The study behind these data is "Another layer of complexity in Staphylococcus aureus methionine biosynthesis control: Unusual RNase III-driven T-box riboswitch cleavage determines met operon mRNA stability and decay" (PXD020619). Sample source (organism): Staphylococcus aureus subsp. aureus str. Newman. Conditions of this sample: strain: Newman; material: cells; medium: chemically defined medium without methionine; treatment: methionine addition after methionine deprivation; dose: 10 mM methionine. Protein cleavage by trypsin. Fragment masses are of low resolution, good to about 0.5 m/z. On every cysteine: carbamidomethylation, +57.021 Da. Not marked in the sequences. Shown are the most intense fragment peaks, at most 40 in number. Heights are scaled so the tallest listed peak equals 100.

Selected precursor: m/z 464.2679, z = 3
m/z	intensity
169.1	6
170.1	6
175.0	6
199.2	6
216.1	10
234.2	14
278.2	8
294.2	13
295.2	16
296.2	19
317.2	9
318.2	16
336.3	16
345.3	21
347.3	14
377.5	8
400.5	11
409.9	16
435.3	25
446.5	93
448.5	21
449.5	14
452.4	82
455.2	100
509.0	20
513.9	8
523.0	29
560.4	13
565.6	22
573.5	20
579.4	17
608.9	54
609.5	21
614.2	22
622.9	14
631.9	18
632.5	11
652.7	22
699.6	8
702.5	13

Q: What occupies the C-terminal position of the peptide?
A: K, lysine.

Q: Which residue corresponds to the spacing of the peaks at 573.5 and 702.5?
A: The spacing of 129.0 matches glutamate (E), whose residue mass is 129.0.

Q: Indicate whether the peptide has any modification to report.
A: Nope.

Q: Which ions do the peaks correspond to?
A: 234.2 (y2); 347.3 (y3); 573.5 (y5); 702.5 (y6); 608.9 (y10^2); 652.7 (y11^2); 175.0 (b2); 560.4 (b5); 345.3 (b6^2); 409.9 (b7^2); 523.0 (b9^2); 579.4 (b10^2); 622.9 (b11^2); 216.1 (y2-18); 513.9 (b9-18^2)

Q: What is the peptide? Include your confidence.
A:
- SSTRKEELLISK - 99%